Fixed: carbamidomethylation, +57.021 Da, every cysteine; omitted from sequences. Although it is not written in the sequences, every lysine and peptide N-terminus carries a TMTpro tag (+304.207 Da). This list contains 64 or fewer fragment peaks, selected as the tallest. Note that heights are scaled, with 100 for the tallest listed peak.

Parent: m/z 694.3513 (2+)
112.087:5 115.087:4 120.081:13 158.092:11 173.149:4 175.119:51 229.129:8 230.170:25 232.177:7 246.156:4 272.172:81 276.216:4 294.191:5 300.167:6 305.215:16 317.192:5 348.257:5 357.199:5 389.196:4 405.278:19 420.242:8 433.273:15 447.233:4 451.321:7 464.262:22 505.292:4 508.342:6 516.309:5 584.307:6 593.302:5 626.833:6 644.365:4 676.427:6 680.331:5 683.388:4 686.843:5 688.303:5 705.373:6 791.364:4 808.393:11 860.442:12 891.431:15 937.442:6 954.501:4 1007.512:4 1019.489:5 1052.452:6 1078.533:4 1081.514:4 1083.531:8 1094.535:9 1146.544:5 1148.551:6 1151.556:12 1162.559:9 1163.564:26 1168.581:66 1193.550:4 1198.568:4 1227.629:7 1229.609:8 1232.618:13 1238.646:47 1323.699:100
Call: QM(ox)QSEFAAR
Match probability: 99%
Runners-up: none close
Molecular formula: C52[13C]7H95N15[15N]2O19S | Calculated monoisotopic mass: 1386.6886 Da | Precursor mass error: -0.4 ppm | Cleavages seen: 8 of 8 | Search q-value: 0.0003 | From protein: Golgin subfamily A member 5 (GOLGA5, Q8TBA6) | Order not shown by the fragments: none
Assignments: 175.119 [y1] | 464.262 [y4] | 405.278 [a1] | 305.215 [intact tag] | 891.431 [y8-CH4SO] | 433.273 [b1] | 120.081 [imm. F] | 860.442 [b5-CH4SO] | 158.092 [y1-NH3] | 808.393 [y7] | 229.129 [y2-NH3] | 300.167 [y3-NH3] | 112.087 [imm. R-NH3] | 593.302 [y5] | 680.331 [y6] | 516.309 [b2-CH4SO] | 317.192 [y3] | 1007.512 [b6-CH4SO] | 644.365 [b3-CH4SO] | 246.156 [y2] | 447.233 [y4-NH3] | 791.364 [y7-NH3]

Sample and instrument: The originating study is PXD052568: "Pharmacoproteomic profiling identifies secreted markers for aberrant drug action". Source organism: Homo sapiens. Sample conditions: strain: HepaRG. The sample was digested using trypsin.